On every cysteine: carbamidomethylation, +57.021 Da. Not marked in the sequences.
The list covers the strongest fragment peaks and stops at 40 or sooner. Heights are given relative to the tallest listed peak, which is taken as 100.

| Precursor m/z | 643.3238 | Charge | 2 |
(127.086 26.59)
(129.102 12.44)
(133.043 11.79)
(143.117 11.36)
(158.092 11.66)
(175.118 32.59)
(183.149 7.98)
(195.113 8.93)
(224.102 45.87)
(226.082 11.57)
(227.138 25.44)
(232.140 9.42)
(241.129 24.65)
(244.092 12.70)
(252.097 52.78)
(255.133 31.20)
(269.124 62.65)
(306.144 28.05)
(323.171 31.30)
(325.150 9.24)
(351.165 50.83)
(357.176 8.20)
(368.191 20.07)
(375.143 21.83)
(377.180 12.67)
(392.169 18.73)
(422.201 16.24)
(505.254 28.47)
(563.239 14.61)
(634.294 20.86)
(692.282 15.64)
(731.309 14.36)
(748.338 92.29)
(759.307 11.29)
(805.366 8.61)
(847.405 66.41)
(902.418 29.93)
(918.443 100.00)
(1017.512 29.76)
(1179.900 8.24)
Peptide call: (+26)-QNVAVNELCGR
Estimated probability: 75%
Competing matches: other (25%)
Observed mass: 1284.633 Da
Peak labels: y8 = 918.443, y6 = 748.338, y7 = 847.405, b2 = 269.124, b2-NH3 = 252.097, b3-NH3 = 351.165, y1 = 175.118, y9 = 1017.512, y4 = 505.254, a1 = 127.086, a2 = 241.129, y3-NH3 = 375.143, y5 = 634.294, b3 = 368.191, y3 = 392.169, b4-NH3 = 422.201, y6-NH3 = 731.309, internal NE = 244.092, imm(C(cam)) = 133.043, y1-NH3 = 158.092, internal NE-H2O = 226.082, y2 = 232.140, internal NEL = 357.176

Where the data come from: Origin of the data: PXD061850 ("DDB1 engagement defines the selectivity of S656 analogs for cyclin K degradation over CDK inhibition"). The biological source of the sample is Homo sapiens. The sample: strain: OCI-AML5; material: cells. Proteolysis: trypsin. Spectra were acquired by HCD fragmentation; the instrument was Q Exactive HF.